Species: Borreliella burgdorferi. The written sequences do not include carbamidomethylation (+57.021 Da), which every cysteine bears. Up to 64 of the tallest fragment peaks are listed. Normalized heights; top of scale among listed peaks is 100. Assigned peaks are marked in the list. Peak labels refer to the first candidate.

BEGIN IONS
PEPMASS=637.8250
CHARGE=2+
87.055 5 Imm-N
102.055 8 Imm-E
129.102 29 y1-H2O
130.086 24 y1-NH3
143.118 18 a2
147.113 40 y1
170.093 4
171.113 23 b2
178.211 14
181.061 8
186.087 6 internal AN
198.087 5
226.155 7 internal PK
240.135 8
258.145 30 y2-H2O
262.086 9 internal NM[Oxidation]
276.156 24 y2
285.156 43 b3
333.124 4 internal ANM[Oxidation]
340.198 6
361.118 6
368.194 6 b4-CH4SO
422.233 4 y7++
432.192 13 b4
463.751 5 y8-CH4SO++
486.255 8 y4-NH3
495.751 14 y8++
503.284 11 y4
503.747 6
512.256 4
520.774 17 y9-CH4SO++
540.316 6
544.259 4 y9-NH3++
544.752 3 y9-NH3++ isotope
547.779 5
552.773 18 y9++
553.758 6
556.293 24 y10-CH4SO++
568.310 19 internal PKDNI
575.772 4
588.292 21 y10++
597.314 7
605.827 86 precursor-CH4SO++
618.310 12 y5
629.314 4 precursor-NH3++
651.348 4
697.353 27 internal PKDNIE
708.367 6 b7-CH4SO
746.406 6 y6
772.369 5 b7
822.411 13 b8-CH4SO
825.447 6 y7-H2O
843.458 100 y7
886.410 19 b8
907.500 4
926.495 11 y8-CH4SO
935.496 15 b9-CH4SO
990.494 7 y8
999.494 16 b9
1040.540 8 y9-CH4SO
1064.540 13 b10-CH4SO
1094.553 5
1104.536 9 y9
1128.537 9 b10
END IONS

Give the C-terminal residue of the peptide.
Lysine, K.

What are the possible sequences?
VANM[Oxidation]PKDNIEK
Posterior probability: 99%
Also possible: none

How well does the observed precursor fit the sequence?
By calculation the m/z is 637.8241, which means an error of +1.4 ppm.

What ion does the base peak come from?
Peak at m/z 843.458, assigned y7: the last 7 residues (PKDNIEK), charge 1+.